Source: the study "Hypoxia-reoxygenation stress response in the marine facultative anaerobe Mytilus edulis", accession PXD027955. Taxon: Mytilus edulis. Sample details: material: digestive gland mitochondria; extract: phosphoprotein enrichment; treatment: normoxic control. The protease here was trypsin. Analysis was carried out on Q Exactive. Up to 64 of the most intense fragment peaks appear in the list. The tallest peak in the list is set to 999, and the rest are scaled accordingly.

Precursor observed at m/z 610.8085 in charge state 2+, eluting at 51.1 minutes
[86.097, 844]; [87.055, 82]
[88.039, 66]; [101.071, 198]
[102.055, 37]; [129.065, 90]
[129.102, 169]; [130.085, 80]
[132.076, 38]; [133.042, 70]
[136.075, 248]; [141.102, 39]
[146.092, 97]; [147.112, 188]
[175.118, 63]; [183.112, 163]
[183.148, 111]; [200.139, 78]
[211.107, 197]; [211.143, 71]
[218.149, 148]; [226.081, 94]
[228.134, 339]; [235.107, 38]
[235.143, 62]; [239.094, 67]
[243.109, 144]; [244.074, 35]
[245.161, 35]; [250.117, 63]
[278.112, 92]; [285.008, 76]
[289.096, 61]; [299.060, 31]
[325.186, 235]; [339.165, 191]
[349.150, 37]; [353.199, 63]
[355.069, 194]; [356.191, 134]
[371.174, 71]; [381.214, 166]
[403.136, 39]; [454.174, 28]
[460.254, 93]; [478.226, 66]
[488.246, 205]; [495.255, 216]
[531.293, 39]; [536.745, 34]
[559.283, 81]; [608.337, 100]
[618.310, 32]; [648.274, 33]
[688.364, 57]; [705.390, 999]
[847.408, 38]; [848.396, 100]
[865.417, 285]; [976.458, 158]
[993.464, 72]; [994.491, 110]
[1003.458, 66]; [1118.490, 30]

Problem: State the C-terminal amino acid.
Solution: Residue: lysine (K).

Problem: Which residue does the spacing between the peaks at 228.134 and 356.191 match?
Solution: Observed 128.057, residue mass 128.059, matched to glutamine (Q).

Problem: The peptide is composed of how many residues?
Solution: Number of residues: 10.

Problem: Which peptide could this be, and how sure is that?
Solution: LNQC(cam)PLNYAK
Est. probability: 99%

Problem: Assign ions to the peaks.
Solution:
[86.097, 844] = Imm-L/I; [87.055, 82] = Imm-N
[88.039, 66] = unknown; [101.071, 198] = Imm-Q
[102.055, 37] = unknown; [129.065, 90] = unknown
[129.102, 169] = y1-18; [130.085, 80] = y1-17
[132.076, 38] = unknown; [133.042, 70] = Imm-C(cam)
[136.075, 248] = Imm-Y; [141.102, 39] = unknown
[146.092, 97] = unknown; [147.112, 188] = y1
[175.118, 63] = unknown; [183.112, 163] = unknown
[183.148, 111] = int PL-28; [200.139, 78] = a2
[211.107, 197] = b2-17; [211.143, 71] = int PL
[218.149, 148] = y2; [226.081, 94] = unknown
[228.134, 339] = b2; [235.107, 38] = int YA
[235.143, 62] = unknown; [239.094, 67] = unknown
[243.109, 144] = int NQ; [244.074, 35] = unknown
[245.161, 35] = unknown; [250.117, 63] = int NY-28
[278.112, 92] = int NY; [285.008, 76] = unknown
[289.096, 61] = int QC(cam); [299.060, 31] = unknown
[325.186, 235] = int PLN; [339.165, 191] = b3-17
[349.150, 37] = int NYA; [353.199, 63] = y6^2
[355.069, 194] = unknown; [356.191, 134] = b3
[371.174, 71] = int C(cam)PL; [381.214, 166] = y3
[403.136, 39] = int NQC(cam); [454.174, 28] = unknown
[460.254, 93] = unknown; [478.226, 66] = y4-17
[488.246, 205] = int PLNY; [495.255, 216] = y4
[531.293, 39] = unknown; [536.745, 34] = unknown
[559.283, 81] = int PLNYA; [608.337, 100] = y5
[618.310, 32] = unknown; [648.274, 33] = unknown
[688.364, 57] = y6-17; [705.390, 999] = y6
[847.408, 38] = unknown; [848.396, 100] = y7-17
[865.417, 285] = y7; [976.458, 158] = y8-17
[993.464, 72] = unknown; [994.491, 110] = unknown
[1003.458, 66] = b8; [1118.490, 30] = unknown